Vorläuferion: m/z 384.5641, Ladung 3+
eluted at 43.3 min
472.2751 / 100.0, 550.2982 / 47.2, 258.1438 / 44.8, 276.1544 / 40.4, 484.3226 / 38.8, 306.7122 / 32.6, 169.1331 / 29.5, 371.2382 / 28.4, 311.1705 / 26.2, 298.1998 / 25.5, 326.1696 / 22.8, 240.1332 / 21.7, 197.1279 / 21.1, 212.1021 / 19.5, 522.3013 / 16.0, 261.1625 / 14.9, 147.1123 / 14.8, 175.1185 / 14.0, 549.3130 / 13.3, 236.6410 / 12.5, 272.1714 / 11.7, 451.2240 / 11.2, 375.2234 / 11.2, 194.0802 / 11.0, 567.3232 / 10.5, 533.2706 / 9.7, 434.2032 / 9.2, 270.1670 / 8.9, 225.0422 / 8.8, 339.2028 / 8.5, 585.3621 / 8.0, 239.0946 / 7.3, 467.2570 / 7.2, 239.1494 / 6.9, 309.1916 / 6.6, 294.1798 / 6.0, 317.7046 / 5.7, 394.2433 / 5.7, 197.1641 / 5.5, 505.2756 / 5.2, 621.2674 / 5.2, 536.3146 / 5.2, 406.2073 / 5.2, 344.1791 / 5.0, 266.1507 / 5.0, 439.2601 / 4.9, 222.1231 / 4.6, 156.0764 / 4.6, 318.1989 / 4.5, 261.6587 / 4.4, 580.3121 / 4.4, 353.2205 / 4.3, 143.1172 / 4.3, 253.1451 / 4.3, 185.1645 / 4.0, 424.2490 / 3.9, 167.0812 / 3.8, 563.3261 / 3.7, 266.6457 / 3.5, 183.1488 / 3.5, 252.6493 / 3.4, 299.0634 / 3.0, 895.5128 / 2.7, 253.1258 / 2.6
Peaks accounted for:
  147.1123 y1 +K
  276.1544 y2 +E
  375.2234 y3 +V
  472.2751 y4 +P
  236.6410 y4++
  585.3621 y5 +L
  567.3232 b5
  258.1438 y2-H2O
  439.2601 y8-H2O++
  239.1494 b2-H2O
  240.1332 b2-NH3
  451.2240 b4-NH3
  549.3130 b5-H2O
  550.2982 b5-NH3
  169.1331 internal-PV-CO
  197.1279 internal-PV
  212.1021 internal-PN
  311.1705 internal-PNV
  326.1696 internal-PVE
Top candidate: QKPNVLPVEK (99%)
Modified residues: none; Formula: C52H90N14O15; Calculated mass: 1150.6710 Da; Explained intensity: 55%; Cleavages seen: 5 of 9; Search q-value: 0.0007; Source protein: Tyrosine-protein kinase (Jak1, A6JRN2); Protein positions: 326-335

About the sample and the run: The biological material was derived from Rattus norvegicus. The protein sample was treated with trypsin for digestion. The mass spectrometer used was Q Exactive, with HCD as the fragmentation method.